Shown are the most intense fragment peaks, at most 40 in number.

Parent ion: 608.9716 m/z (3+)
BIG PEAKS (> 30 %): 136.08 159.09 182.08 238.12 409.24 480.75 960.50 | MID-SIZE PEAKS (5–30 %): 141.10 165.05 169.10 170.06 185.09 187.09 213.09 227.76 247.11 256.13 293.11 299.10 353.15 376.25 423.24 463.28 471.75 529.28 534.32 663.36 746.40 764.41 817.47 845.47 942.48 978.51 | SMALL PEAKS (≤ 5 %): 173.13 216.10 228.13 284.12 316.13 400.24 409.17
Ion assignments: none made
Assignment: no confident match
Neutral mass: 1823.893 Da

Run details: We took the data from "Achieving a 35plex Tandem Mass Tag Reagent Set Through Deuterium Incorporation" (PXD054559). This sample is of Homo sapiens origin. Sample conditions: material: cells. Protein cleavage by trypsin. For these spectra the fragmentation method was HCD.